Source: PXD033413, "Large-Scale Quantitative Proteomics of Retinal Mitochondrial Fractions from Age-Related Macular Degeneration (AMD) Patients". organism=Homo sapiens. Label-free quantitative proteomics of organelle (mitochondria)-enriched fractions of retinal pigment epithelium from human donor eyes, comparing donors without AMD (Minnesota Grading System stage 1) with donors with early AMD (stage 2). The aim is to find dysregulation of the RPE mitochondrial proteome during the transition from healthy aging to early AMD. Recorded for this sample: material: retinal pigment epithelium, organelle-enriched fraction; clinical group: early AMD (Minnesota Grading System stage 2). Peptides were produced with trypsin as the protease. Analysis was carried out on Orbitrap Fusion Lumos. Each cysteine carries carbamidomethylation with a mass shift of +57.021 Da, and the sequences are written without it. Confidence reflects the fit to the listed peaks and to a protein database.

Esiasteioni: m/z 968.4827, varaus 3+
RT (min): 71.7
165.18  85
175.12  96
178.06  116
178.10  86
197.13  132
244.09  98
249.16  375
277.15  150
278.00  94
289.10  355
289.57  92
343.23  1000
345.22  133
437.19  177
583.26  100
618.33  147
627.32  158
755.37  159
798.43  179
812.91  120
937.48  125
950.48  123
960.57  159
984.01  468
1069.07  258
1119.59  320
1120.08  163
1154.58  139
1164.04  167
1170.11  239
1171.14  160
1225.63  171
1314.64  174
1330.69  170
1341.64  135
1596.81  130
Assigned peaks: 343.23 (y3); 984.01 (y20(2+)); 249.16 (a2); 289.10 (internal CQ); 1119.59 (y23(2+)); 1069.07 (y22(2+)); 1170.11 (y24(2+)); 798.43 (y15(2+)); 437.19 (b3); 1225.63 (y25-17(2+)); 1330.69 (y12); 277.15 (b2); 197.13 (internal VP)
Best match: LYCQTTGLGGSAVAGHASDKIENMVPVK - probable
Mods: only the fixed ones
Molecular formula: C124H203N35O41S2
Precursor mass error: -1.9 ppm
Intensity explained: 57%
Cleavages seen: 9 of 27
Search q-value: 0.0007
Measured neutral mass: 2902.426 Da
Order not fixed by the main ion series: L1-Y2, G7-L8, G9-V13, A14-H16, A17-V25, P26-K28